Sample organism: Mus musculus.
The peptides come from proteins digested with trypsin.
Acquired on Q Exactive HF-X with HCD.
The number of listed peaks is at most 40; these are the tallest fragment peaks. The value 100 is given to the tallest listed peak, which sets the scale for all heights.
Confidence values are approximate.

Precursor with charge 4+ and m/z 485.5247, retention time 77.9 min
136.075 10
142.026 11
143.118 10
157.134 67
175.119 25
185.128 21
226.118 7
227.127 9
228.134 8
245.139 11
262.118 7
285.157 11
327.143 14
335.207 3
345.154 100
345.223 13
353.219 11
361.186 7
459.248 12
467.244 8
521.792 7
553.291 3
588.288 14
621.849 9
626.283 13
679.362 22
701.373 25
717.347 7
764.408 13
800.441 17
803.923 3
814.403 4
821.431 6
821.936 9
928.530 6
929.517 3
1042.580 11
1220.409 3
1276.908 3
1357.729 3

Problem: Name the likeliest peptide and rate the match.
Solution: AILNGIDSINKVLEHFR [confident]

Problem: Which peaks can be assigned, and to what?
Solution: 157.134 [a2], 175.119 [y1], 185.128 [b2], 228.134 [int LN], 285.157 [int LNG], 459.248 [y3], 521.792 [y8++], 588.288 [y4], 621.849 [y10++], 679.362 [y11++], 701.373 [y5], 764.408 [y13++], 800.441 [y6], 821.431 [y14++], 821.936 [y14++ M+1], 928.530 [y7], 1042.580 [y8], 1357.729 [y11]

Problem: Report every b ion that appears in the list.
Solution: b2.

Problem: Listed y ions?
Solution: y1, y3, y4, y5, y6, y7, y8, y10, y11, y13 and y14.

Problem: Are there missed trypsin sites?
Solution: 1 (after K11).

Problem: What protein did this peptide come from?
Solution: Structural maintenance of chromosomes protein 3 (Smc3, Q9CW03), residues 504 to 520.